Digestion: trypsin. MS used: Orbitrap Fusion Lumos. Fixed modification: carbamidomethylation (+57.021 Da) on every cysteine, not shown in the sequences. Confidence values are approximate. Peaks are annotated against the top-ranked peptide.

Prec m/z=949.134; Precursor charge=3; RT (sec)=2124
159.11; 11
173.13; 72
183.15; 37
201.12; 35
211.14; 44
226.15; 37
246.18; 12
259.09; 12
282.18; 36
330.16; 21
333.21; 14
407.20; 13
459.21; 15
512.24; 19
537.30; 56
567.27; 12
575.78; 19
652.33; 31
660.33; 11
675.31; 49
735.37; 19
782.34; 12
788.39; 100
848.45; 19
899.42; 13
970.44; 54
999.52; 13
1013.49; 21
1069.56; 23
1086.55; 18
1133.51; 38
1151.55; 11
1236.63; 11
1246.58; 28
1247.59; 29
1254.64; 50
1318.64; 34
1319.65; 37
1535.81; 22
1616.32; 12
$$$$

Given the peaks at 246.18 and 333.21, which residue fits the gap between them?
The spacing comes out at 87.03. That corresponds to serine (S), residue mass 87.03.

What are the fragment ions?
mz,ion
173.13,a2
537.30,y5
970.44,b9
1254.64,y12-CH4SO
675.31,internal-PKGNDY
211.14,internal-LP
1133.51,b10
183.15,internal-LP-CO
226.15,internal-PK
1319.65,y12+i
282.18,internal-PLA
201.12,b2
1318.64,y12
652.33,y6
1247.59,b11+i
1246.58,b11
1535.81,y15-CH4SO
330.16,b3
1013.49,y9
735.37,y7-CH4SO
575.78,y10(2+)
512.24,internal-PKGND
848.45,y8-CH4SO
1086.55,y10-CH4SO
459.21,b4
333.21,y3
407.20,internal-PAHT
246.18,y2
782.34,y7-NH3
259.09,internal-EE

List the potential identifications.
SIEEPKGNDYLPLAPAHTLM(ox)N(deam)GFSVK
Confidence in the match: 0.98
Competing matches: none

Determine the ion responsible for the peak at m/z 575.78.
m/z 575.78 is identified as y10(2+), representing the last 10 residues (HTLMNGFSVK), charge 2+.

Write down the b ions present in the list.
b2, b3, b4, b9, b10 and b11.

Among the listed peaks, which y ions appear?
y2, y3, y5, y6, y9, y10 and y12.

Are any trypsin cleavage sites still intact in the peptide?
1 missed: after K6.